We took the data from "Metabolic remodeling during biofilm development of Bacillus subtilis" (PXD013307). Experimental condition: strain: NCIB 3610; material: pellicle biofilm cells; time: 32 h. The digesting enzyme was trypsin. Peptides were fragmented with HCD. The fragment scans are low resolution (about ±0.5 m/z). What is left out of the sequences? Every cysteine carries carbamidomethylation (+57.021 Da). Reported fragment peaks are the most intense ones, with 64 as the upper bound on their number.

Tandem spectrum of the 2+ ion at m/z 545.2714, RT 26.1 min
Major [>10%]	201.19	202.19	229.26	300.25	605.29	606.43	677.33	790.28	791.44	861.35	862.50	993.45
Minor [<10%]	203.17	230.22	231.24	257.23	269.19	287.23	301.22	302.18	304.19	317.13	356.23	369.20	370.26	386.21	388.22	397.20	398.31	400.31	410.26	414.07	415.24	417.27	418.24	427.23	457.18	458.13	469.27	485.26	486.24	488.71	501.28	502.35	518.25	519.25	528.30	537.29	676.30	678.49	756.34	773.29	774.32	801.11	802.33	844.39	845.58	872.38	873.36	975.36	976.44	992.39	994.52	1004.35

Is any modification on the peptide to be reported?
Nope.

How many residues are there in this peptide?
10 residues long.

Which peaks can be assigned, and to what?
304.19 [y2 +ER] | 417.27 [y3 +I] | 518.25 [y4 +T] | 605.29 [y5 +S] | 676.30 [y6 +A] | 790.28 [y7 +N] | 861.35 [y8 +A] | 992.39 [y9 +M] | 300.25 [b3 +PMA] | 414.07 [b4 +N] | 485.26 [b5 +A] | 773.29 [y7-NH3] | 844.39 [y8-NH3] | 201.19 [a2]

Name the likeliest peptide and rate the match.
PMANASTIER
Assignment confidence: 0.99

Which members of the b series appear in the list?
b3, b4 and b5.

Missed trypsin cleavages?
None present.